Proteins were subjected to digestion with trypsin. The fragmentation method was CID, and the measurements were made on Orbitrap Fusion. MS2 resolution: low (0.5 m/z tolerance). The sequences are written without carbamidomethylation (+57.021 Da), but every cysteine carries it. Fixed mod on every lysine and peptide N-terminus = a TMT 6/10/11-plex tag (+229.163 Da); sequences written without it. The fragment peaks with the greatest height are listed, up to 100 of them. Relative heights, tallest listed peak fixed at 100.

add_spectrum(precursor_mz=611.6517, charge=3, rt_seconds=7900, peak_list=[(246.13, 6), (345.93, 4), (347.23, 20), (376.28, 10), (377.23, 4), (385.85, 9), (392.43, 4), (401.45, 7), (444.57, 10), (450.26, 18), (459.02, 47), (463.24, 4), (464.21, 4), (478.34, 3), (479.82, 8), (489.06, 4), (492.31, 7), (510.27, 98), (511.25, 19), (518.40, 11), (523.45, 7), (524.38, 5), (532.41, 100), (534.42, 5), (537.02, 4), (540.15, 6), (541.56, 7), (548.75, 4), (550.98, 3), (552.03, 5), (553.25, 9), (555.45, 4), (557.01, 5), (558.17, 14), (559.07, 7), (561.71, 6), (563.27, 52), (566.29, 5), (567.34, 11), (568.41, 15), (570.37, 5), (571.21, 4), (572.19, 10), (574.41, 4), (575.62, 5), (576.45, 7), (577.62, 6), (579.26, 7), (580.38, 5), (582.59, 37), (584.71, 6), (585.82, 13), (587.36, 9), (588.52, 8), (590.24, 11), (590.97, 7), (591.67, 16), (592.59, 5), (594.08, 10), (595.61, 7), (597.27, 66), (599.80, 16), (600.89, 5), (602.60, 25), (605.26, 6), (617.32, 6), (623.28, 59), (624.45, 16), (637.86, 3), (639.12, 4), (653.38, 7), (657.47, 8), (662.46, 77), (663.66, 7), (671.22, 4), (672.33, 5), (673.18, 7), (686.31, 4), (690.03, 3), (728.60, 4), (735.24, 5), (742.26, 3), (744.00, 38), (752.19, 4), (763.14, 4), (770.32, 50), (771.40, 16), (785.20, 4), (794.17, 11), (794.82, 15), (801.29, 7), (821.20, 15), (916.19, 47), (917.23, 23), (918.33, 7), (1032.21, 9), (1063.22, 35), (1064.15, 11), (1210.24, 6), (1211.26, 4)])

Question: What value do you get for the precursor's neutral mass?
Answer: Taking the proton mass 1.00728 off the m/z and then multiplying by 3 gives 1831.933 Da.

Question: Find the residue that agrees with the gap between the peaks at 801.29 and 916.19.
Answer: A gap of 114.90 fits aspartate (D), residue mass 115.03.

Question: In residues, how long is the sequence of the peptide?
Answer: It contains 13 residues.

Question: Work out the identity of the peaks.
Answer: 246.13 is y2 +AR; 347.23 is y3 +T; 510.27 is y4 +Y; 623.28 is y5 +L; 770.32 is y6 +F; 385.85 is y6^2; 1032.21 is y8 +DF; 558.17 is b3 +TIN; 673.18 is b4 +D; 801.29 is b5 +Q; 916.19 is b6 +D; 1063.22 is b7 +F; 532.41 is b7^2; 662.46 is b9^2 +FL; 744.00 is b10^2 +Y; 794.82 is b11^2 +T; 605.26 is y5-18; 459.02 is y7^2 or b6^2; 511.25 is y4 isotope; 559.07 is b3 isotope; 624.45 is y5 isotope; 771.40 is y6 isotope; 1064.15 is b7 isotope

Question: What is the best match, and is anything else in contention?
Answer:
#1 TINDQDFFLYTAR (0.99)

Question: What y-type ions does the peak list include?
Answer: y2, y3, y4, y5, y6 and y8.

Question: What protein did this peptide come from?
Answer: Mitogen-activated protein kinase kinase kinase 4 (MAP3K4, Q9Y6R4), residues 276 to 288.

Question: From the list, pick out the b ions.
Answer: b3, b4, b5, b6, b7, b9, b10 and b11.

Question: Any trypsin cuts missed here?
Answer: No site was missed.